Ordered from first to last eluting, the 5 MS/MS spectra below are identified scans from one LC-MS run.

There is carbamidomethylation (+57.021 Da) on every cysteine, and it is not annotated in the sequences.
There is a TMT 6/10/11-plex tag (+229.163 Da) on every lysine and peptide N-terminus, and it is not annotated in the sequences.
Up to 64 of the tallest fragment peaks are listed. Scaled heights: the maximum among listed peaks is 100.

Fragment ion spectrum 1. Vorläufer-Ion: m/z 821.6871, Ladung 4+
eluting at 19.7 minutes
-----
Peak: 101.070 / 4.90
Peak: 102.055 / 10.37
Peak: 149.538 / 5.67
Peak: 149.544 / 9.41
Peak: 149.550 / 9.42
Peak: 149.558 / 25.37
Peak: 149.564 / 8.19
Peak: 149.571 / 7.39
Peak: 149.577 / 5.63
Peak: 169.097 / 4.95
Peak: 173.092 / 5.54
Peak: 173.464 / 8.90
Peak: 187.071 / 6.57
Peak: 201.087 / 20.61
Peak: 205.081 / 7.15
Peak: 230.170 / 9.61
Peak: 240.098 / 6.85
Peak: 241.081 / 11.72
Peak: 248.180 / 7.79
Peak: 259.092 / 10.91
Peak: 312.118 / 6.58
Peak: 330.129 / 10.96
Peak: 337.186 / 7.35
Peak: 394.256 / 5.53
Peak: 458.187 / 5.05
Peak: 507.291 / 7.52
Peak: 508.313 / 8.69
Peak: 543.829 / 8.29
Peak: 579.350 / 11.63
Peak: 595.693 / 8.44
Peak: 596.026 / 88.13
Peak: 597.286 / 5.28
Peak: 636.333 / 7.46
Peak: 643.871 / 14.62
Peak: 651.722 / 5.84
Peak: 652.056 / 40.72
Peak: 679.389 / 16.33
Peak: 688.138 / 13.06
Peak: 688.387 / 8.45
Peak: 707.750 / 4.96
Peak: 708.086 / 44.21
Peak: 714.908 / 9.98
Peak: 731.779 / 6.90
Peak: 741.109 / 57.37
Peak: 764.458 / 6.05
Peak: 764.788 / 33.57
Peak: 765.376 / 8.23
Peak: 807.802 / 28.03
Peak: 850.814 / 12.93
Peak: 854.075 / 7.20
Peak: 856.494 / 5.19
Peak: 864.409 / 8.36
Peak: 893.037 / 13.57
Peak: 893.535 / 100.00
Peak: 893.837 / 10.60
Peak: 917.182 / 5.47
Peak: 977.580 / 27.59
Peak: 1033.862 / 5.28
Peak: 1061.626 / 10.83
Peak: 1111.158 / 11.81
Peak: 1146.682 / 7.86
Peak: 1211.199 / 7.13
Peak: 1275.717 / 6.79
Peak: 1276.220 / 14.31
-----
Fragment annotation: 205.081 y2; 394.256 b3(2+); 508.313 b5(2+); 543.829 b6(2+); 579.350 b7(2+); 643.871 b8(2+); 679.389 b9(2+); 714.908 b10(2+); 893.535 b11(2+); 596.026 b11(3+); 977.580 b13(2+); 652.056 b13(3+); 1061.626 b15(2+); 708.086 b15(3+); 1111.158 b16(2+); 741.109 b16(3+); 1146.682 b17(2+); 764.788 b17(3+); 1211.199 b18(2+); 807.802 b18(3+); 1275.717 b19(2+); 850.814 b19(3+); 917.182 b21(3+); 187.071 y2-18; 169.097 int(PA); 173.092 int(AE-28); 201.087 int(AE); 241.081 int(EE-18); 259.092 int(EE); 312.118 int(AEE-18); 330.129 int(AEE); 337.186 int(PAPA); 458.187 int(AEEQ); 507.291 int(PAPAVA); 597.286 int(PAVAEE); 101.070 imm Q; 102.055 imm E; 230.170 intact tag; 1276.220 b19(2+) isotope
Proposed peptide: KAEVEAAEAAKPAPAVAEEQAEEADA with an M+1 precursor (very strong)
Monoisotopic mass: 3281.7236 Da; From protein: beta-glucosidase (CTHT_0070390, G0SHK8)

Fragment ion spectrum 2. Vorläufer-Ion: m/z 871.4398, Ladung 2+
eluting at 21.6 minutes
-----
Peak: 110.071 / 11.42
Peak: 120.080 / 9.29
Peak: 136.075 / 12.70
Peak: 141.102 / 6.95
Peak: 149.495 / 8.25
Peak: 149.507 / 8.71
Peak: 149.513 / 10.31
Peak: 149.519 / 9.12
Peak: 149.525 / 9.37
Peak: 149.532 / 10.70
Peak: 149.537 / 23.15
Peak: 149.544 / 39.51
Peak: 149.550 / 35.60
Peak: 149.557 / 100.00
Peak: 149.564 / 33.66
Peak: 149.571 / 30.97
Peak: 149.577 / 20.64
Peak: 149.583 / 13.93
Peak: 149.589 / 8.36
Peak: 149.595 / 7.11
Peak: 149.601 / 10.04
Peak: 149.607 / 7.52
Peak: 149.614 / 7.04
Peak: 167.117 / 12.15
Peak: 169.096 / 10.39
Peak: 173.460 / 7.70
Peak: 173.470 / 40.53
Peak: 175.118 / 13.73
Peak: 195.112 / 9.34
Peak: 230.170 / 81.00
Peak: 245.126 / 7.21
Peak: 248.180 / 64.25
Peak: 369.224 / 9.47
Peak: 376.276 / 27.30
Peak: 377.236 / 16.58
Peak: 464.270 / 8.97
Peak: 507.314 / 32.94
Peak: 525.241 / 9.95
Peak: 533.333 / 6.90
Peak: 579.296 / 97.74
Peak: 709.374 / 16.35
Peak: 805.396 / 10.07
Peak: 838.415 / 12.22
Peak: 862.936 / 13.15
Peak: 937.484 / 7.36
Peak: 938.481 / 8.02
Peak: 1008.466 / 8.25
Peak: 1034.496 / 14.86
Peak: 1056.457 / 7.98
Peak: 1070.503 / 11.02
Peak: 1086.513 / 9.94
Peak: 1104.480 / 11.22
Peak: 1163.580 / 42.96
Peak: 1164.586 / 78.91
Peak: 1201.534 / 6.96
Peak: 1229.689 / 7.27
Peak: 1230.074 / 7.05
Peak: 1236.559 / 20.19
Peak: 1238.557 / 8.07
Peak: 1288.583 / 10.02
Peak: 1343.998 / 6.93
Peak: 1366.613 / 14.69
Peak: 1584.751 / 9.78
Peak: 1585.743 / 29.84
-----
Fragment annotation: 376.276 y1; 507.314 y2; 709.374 y4; 838.415 y5; 937.484 y6; 1163.580 y8; 377.236 b1; 464.270 b2; 579.296 b3; 805.396 b5; 1366.613 b10; 120.080 imm F; 230.170 intact tag; 938.481 y6 isotope
Proposed peptide: FSDPEVQ[+0.9840]SDMK (very strong)
Monoisotopic mass: 1740.8646 Da; From protein: Heat shock protein 70-like protein (CTHT_0007430, G0RYP6)

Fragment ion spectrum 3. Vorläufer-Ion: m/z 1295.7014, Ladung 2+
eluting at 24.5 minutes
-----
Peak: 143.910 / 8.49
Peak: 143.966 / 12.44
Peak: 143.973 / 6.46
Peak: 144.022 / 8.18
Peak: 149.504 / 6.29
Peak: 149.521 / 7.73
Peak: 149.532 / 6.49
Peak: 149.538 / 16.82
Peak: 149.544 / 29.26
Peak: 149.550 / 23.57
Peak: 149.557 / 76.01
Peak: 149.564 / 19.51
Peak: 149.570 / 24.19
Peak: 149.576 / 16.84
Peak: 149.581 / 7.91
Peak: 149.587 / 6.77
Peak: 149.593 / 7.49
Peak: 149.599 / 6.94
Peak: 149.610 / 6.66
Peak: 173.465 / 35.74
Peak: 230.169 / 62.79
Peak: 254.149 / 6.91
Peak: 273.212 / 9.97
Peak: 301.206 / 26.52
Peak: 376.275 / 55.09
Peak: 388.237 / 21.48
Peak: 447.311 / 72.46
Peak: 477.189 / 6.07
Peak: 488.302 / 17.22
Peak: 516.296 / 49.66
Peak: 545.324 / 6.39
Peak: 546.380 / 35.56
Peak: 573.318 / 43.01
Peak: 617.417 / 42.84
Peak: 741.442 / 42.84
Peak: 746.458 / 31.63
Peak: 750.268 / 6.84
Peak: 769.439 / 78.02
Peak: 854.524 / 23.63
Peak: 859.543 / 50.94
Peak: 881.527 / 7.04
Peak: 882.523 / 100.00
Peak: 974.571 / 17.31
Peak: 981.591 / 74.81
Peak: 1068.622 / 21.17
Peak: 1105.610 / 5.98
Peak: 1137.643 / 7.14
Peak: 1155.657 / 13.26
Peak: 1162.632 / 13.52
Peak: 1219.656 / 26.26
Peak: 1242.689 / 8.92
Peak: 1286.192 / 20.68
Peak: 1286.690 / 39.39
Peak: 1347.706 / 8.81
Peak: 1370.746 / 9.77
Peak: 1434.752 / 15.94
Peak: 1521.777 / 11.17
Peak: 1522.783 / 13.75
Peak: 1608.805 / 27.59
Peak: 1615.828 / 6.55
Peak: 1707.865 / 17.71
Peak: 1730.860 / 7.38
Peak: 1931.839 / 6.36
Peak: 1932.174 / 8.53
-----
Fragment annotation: 376.275 y1; 447.311 y2; 546.380 y3; 617.417 y4; 746.458 y5; 859.543 y6; 974.571 y7; 1105.610 y8; 1162.632 y9; 1219.656 y10; 1347.706 y11; 1434.752 y12; 1521.777 y13; 1608.805 y14; 1707.865 y15; 301.206 b1; 388.237 b2; 516.296 b3; 573.318 b4; 769.439 b6; 882.523 b7; 981.591 b8; 1068.622 b9; 1155.657 b10; 1242.689 b11; 1370.746 b12; 1615.828 b15; 1730.860 b16; 1137.643 b10-18; 273.212 a1; 488.302 a3; 545.324 a4; 741.442 a6; 854.524 a7; 1286.192 precursor-18(2+); 1286.690 precursor-17(2+); 254.149 int(GPV); 230.169 intact tag; 1522.783 y13 isotope
Proposed peptide: ASQGPVIVSSSQGGMDIEAVAK with an M+1 precursor (very strong)
Monoisotopic mass: 2588.3885 Da; From protein: Succinate--CoA ligase [ADP-forming] subunit beta, mitochondrial (CTHT_0005390, G0RY46)

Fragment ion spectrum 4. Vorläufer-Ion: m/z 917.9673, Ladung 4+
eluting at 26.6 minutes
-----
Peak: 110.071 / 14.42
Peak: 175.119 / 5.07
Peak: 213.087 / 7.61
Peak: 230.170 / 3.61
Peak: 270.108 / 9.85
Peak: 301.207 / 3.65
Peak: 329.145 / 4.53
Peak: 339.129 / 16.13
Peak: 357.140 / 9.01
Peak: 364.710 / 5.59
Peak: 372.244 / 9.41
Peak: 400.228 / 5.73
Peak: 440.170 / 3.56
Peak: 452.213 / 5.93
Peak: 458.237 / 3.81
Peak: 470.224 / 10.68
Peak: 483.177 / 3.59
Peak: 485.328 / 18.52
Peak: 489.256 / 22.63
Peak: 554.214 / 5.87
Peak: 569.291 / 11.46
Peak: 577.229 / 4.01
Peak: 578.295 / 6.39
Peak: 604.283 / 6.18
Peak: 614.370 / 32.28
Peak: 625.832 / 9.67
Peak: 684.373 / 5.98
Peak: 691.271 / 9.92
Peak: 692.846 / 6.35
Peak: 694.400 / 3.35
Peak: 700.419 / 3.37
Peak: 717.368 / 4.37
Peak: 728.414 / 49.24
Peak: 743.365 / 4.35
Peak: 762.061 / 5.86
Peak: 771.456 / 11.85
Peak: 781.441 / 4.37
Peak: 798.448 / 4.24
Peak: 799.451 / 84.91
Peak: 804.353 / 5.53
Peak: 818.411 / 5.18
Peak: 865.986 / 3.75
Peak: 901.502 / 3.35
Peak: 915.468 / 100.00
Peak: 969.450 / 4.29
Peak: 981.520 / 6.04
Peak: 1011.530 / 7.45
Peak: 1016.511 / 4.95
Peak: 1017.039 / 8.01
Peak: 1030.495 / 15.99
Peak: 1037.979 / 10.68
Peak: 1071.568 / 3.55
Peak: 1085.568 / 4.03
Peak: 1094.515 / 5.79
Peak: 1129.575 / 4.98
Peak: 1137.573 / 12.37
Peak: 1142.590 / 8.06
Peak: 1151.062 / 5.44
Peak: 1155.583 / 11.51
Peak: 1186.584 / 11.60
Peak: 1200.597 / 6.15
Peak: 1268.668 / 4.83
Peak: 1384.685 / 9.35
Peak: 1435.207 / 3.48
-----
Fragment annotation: 175.119 y1; 489.256 y3; 604.283 y4; 717.368 y5; 818.411 y6; 915.468 y7; 458.237 y7(2+); 1030.495 y8; 1186.584 y10; 1384.685 y12; 692.846 y12(2+); 969.450 y17(2+); 1037.979 y18(2+); 1094.515 y19(2+); 1151.062 y20(2+); 1200.597 y21(2+); 1435.207 y26(2+); 301.207 b1; 372.244 b2; 485.328 b3; 614.370 b4; 728.414 b5; 799.451 b6; 1011.530 b8; 1155.583 b10; 1268.668 b11; 865.986 b15(2+); 901.502 b16(2+); 981.520 b17(2+); 1017.039 b18(2+); 1085.568 b19(2+); 1142.590 b20(2+); 762.061 b20(3+); 781.441 b6-18; 1137.573 b10-18; 700.419 a5; 771.456 a6; 213.087 int(PD); 270.108 int(PDG); 357.140 int(PDGS); 440.170 int(HACA); 470.224 int(PDGSI); 483.177 int(CAHN); 569.291 int(PDGSIV); 110.071 imm H; 230.170 intact tag
Proposed peptide: AALENAPDGSIVLLHACAHNPTGVDPTLDQWR with an M+1 precursor (very strong)
Monoisotopic mass: 3666.8416 Da; From protein: Aspartate aminotransferase (CTHT_0031520, G0S4M3)

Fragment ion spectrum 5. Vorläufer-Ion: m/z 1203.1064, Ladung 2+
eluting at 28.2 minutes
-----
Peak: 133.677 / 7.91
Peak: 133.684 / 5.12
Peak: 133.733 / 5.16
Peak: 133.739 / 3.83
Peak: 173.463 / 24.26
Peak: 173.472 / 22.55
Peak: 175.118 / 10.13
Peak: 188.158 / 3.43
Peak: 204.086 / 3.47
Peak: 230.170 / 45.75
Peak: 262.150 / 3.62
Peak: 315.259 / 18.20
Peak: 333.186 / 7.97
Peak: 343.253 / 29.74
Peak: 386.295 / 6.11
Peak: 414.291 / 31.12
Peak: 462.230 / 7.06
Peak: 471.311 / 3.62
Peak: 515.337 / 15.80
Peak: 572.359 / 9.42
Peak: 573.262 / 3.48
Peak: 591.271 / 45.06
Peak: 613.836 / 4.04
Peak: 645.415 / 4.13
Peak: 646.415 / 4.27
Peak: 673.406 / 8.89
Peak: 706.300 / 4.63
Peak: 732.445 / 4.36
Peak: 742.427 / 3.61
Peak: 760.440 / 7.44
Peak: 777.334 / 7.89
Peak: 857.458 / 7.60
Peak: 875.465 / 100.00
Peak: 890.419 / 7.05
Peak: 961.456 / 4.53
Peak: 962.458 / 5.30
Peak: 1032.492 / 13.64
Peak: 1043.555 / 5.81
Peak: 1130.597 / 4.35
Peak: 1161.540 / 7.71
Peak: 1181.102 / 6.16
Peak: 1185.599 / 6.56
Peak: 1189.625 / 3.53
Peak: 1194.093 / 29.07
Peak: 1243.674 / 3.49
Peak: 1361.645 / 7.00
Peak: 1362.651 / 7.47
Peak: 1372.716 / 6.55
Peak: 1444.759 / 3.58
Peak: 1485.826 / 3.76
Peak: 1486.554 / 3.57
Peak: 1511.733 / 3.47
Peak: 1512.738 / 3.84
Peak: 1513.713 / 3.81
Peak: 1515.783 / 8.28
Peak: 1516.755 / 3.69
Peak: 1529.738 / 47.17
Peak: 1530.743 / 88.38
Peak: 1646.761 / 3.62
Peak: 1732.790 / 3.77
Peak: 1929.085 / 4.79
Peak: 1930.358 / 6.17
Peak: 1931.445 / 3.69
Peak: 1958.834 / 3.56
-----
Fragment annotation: 175.118 y1; 262.150 y2; 333.186 y3; 462.230 y4; 591.271 y5; 706.300 y6; 777.334 y7; 890.419 y8; 961.456 y9; 1032.492 y10; 1161.540 y11; 1361.645 y13; 1529.738 y15; 343.253 b1; 414.291 b2; 515.337 b3; 572.359 b4; 673.406 b5; 760.440 b6; 875.465 b7; 1043.555 b9; 1130.597 b10; 1243.674 b11; 1372.716 b12; 573.262 y5-18; 1511.733 y15-18; 742.427 b6-18; 857.458 b7-18; 315.259 a1; 386.295 a2; 645.415 a5; 732.445 a6; 1194.093 precursor-17(2+); 230.170 intact tag; 646.415 a5 isotope; 962.458 y9 isotope; 1362.651 y13 isotope; 1512.738 y15-18 isotope; 1530.743 y15 isotope
Proposed peptide: LATGTSDPASLEAALADEEASR with an M+1 precursor (very strong)
Monoisotopic mass: 2403.1968 Da; From protein: Striatin N-terminal domain-containing protein (CTHT_0007560, G0RYQ9)

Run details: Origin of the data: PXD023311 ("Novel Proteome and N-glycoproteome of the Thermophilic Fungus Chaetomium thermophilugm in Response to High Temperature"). Sample source (organism): Thermochaetoides thermophila. Sample details: strain: CGMCC 3.17990; material: mycelium; medium: CCM medium; time: 3 days growth; temperature: 30, 50 and 55 °C mixed in one TMT set; fraction: 1. Digestion: trypsin. The instrument in this experiment was Q Exactive Plus; ions were fragmented by HCD.